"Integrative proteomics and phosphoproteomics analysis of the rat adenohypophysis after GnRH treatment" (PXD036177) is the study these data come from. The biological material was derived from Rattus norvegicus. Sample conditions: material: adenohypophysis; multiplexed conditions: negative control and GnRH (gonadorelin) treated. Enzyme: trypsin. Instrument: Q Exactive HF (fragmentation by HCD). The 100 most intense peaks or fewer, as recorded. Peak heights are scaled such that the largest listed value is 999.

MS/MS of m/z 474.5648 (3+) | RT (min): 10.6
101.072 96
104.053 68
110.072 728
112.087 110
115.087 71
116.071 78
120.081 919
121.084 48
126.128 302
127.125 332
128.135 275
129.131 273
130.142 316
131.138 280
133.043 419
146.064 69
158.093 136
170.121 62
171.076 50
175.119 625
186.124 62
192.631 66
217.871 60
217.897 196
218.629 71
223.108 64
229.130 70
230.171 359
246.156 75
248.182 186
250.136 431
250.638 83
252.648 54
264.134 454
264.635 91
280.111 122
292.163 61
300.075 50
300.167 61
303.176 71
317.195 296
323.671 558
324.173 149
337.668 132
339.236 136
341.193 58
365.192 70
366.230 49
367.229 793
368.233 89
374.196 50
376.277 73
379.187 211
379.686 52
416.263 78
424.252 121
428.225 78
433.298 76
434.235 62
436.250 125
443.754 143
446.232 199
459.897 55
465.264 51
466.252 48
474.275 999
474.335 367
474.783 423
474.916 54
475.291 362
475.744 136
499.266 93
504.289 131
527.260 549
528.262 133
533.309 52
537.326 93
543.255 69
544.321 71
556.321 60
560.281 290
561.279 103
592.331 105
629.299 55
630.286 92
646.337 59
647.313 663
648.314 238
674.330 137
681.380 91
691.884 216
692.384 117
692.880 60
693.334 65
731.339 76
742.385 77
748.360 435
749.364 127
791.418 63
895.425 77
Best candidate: [TMT6plex]-HC[Carbamidomethyl]FTSNEAAR (confident)
Modified residues: a TMT 6/10/11-plex tag on the N-terminus and carbamidomethylation on C2
Chemical formula: C56[13C]4H93N18[15N]O19S
Calculated monoisotopic mass: 1420.6720 Da
Intensity explained: 60%
Measured neutral mass: 1420.673 Da
Stretches of unproven order: none
Peak annotations: 175.119: y(1), 246.156: y(2), 317.195: y(3), 446.232: y(4), 560.281: y(5), 647.313: y(6), 748.360: y(7), 895.425: y(8), 367.229: b(1), 527.260: b(2), 264.134: b(2)^2+, 674.330: b(3), 337.668: b(3)^2+, 158.093: y(1)-NH3, 229.130: y(2)-NH3, 300.167: y(3)-NH3, 428.225: y(4)-H2O, 543.255: y(5)-NH3, 629.299: y(6)-H2O, 630.286: y(6)-NH3, 731.339: y(7)-NH3, 379.187: b(4)-H2O^2+, 339.236: a(1), 499.266: a(2), 646.337: a(3), 110.072: imm(H), 112.087: imm(R-NH3), 120.081: imm(F), 133.043: imm(C(cam)), 230.171: cleaved tag, 126.128: tag reporter, 127.125: tag reporter, 128.135: tag reporter, 129.131: tag reporter, 130.142: tag reporter, 131.138: tag reporter, 121.084: imm(F) iso1, 264.635: b(2)^2+ iso1, 368.233: b(1) iso1, 379.686: b(4)-H2O^2+ iso1, 528.262: b(2) iso1, 561.279: y(5) iso1, 648.314: y(6) iso1, 749.364: y(7) iso1